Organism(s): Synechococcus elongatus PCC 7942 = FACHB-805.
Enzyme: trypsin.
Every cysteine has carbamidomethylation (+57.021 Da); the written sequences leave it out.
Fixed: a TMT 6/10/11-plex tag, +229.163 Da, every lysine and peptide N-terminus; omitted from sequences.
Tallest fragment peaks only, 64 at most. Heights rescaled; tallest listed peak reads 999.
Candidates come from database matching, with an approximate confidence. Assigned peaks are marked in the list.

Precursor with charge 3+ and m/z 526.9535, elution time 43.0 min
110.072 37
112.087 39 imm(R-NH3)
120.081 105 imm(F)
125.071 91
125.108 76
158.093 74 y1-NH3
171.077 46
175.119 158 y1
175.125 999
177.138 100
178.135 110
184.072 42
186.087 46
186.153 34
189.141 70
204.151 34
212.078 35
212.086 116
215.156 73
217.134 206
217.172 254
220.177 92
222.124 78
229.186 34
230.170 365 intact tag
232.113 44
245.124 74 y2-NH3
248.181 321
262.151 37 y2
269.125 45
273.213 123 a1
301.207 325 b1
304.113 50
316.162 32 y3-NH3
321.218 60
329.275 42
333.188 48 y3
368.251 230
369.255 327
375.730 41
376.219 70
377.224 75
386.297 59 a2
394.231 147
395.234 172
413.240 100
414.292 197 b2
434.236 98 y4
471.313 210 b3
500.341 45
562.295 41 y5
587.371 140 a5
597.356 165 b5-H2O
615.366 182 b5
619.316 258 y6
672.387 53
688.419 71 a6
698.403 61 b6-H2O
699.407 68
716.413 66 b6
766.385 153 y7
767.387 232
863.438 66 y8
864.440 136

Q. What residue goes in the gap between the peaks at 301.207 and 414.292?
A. A gap of 113.085 fits leucine or isoleucine (L/I), residue mass 113.084.

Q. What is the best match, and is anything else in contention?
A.
- ALGGSTPFGQTASR (99%)

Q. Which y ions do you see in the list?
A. y1, y2, y3, y4, y5, y6, y7 and y8.

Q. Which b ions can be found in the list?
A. b1, b2, b3, b5 and b6.